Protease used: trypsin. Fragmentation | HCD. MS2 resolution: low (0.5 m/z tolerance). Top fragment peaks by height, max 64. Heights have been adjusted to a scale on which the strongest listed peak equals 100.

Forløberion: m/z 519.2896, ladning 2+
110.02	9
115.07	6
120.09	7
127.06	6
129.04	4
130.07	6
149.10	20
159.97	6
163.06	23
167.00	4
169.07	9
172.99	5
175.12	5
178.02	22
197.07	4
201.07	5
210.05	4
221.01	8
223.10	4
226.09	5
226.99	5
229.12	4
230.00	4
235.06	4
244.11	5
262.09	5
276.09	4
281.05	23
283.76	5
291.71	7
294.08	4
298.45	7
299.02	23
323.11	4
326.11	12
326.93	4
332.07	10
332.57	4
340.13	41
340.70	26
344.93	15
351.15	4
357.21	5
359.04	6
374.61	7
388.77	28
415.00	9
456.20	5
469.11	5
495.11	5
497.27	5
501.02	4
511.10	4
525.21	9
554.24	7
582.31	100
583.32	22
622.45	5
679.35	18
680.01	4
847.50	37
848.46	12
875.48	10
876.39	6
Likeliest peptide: SRLPAGPPVSG - 99%
Monoisotopic mass: 1036.5665 Da | Precursor mass error: -1.8 ppm | Share of listed intensity explained: 43% | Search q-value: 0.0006 | Neutral mass: 1036.565 Da | Cleavage: one end was not made by the enzyme
Identified fragments:
163.06  y2
262.09  y3
456.20  y5
357.21  b3
525.21  b5
582.31  b6
679.35  b7
875.48  b9
226.09  b2-H2O
226.99  b2-NH3
497.27  a5
847.50  a9
340.13  b3-NH3 or b7++
583.32  b6 13C
876.39  b9 13C